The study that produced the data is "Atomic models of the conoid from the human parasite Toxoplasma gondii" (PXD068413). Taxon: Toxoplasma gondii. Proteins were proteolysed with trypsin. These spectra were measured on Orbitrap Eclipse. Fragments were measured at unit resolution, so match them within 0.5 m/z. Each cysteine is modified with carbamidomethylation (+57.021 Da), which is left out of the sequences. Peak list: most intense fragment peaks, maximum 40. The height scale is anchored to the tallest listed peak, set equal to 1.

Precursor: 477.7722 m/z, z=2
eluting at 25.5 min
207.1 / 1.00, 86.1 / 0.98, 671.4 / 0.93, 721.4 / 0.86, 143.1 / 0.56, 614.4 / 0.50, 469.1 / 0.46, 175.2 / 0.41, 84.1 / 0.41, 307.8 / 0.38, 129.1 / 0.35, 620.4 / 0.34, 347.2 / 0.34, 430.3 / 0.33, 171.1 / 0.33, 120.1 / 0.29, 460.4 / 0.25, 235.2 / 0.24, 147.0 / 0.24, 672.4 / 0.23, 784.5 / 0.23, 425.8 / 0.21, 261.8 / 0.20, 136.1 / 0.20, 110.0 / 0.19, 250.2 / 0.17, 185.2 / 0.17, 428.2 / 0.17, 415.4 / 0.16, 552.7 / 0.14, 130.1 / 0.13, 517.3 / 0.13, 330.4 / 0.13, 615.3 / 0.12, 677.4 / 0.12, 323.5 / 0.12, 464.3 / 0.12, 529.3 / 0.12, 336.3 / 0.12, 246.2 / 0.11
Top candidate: GILGPSPSAR
Reliability: 99%
Molecular formula: C41H71N13O13
Intensity explained: 48%
Bond coverage: 7 of 9
Protein: RNA recognition motif-containing protein (TGME49_265250, S8EZA8)
Protein positions: 873-882
Taxon: Toxoplasma gondii
Precursor neutral mass: 953.530 Da
Ion assignments:
- 175.2: y1 +R
- 246.2: y2 +A
- 430.3: y4 +PS
- 517.3: y5 +S
- 614.4: y6 +P
- 307.8: y6++
- 671.4: y7 +G
- 336.3: y7++
- 784.5: y8 +L
- 171.1: b2 +GI
- 250.2: y5-H2O++
- 143.1: a2
- 469.1: parent-H2O++
- 86.1: L/I immonium
- 615.3: y6 isotope
- 672.4: y7 isotope